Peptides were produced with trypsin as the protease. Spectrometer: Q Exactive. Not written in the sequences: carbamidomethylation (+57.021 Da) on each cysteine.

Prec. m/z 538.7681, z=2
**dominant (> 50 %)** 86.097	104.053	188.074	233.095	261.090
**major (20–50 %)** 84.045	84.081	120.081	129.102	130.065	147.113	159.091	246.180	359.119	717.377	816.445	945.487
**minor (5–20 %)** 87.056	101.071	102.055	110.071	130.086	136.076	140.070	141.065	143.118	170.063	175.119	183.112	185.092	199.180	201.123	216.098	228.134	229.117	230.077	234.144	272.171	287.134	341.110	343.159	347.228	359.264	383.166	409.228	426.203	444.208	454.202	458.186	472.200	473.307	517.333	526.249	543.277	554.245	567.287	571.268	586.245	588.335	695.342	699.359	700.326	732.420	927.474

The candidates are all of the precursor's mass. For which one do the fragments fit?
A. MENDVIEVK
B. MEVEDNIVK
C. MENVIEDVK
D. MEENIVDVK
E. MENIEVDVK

Option B: MEVEDNIVK.

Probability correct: 99%
Peaks accounted for: 147.113 y1+, 246.180 y2+, 359.264 y3+, 473.307 y4+, 588.335 y5+, 717.377 y6+, 816.445 y7+, 945.487 y8+, 261.090 b2+, 129.102 y1-H2O+, 130.086 y1-NH3+, 927.474 y8-H2O+, 233.095 a2+, 201.123 int(EV-CO), 228.134 int(NI), 229.117 int(EV), 230.077 int(DN), 341.110 int(EDN-H2O), 343.159 int(DNI), 359.119 int(EDN), 458.186 int(VEDN), 472.200 int(EDNI), 84.045 immonium E-H2O, 84.081 immonium K-NH3, 86.097 immonium L/I, 87.056 immonium N, 102.055 immonium E, 104.053 immonium M